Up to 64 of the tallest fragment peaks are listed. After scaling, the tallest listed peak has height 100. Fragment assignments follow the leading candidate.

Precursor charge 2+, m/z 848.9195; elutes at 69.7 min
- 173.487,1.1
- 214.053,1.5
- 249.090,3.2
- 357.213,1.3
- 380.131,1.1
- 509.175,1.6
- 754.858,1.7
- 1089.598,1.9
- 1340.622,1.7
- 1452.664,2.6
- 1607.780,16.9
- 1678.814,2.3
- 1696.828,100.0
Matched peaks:
ion	m/z
y4	357.213
y10	1089.598
b2	249.090
b3	380.131
b4	509.175
b11	1340.622
b13²⁺	754.858
b14	1607.780
p	1696.828
Proposed peptide: TM[Oxidation]MEVFLQEKSPAVA (probable, 95%); alternatively TMM[Oxidation]EVFLQEKSPAVA (outside chance, 5%)
The site of the modification is ambiguous.
Mods: oxidation on M2 | Formula: C74H121N17O24S2 | Calculated monoisotopic mass: 1695.8212 Da | Precursor error: +1.9 ppm | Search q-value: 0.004 | Species: Homo sapiens | Order not shown by the fragments: T1-M2, F6-S11, P12-A13

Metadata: Sample: Homo sapiens. Recorded for this sample: run type: fraction series; strain: SK-N-MC expressing HLA-A*02:01; material: cells; health: Ewing sarcoma; treatment: untreated; extract: HLA class I peptides (bb7.2 immunoprecipitation); fraction: 1. The peptides were analyzed without enzymatic digestion. Run on Orbitrap Fusion.